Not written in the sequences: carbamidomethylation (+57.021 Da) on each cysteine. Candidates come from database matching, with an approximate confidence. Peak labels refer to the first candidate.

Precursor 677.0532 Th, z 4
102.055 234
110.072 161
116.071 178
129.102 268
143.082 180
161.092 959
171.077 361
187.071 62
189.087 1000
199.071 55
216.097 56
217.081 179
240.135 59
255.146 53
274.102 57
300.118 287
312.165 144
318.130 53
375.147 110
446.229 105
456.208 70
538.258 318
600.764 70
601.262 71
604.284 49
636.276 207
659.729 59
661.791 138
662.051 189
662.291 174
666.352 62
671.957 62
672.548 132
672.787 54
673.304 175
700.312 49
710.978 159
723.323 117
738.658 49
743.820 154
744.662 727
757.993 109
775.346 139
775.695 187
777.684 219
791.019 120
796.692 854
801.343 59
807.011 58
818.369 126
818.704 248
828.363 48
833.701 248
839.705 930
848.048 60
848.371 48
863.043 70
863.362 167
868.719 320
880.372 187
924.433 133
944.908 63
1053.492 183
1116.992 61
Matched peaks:
- E immonium, 102.055
- H immonium, 110.072
- a2, 161.092
- b2-H2O, 171.077
- internal EG, 187.071
- b2, 189.087
- internal SE-H2O, 199.071
- internal TN, 216.097
- internal SE, 217.081
- y2, 255.146
- internal SEG, 274.102
- b3-H2O, 300.118
- y3, 312.165
- b3, 318.130
- b4, 375.147
- b5-H2O, 456.208
- y5, 538.258
- y10^2, 600.764
- b12-H2O^2, 601.262
- y11-CH4SO^2, 604.284
- y11^2, 636.276
- y6, 666.352
- precursor-H2O^4, 672.548
- precursor-NH3^4, 672.787
- y12^2, 700.312
- y19^3, 710.978
- b20^3, 723.323
- y13^2, 743.820
- y20^3, 744.662
- y21^3, 777.684
- y22^3, 796.692
- y14^2, 801.343
- b8, 818.369
- y23^3, 839.705
- y16-CH4SO^2, 848.371
- b24^3, 863.362
- y24^3, 868.719
- y16^2, 880.372
- y8, 924.433
- y9, 1053.492
Leading candidate: TSEGVTNEKGTDSQAM[Oxidation]EEEKPEGHV
Match confidence: high, 99%
Modifications: oxidation on M16
Mass error: +2.5 ppm
Cleavages seen: 20 of 24
Protein: Peptidyl-prolyl cis-trans isomerase FKBP5 (FKBP5, Q13451)
Location: 433-457
Protein's organism: Homo sapiens
Measured neutral mass: 2704.184 Da
Stretches of unproven order: N7-E8, G10-T11, P21-E22

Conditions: Taxon: Homo sapiens. Recorded for this sample: material: breast tumour tissue (FFPE) spiked with super-SILAC mix. Fragmentation was done with HCD.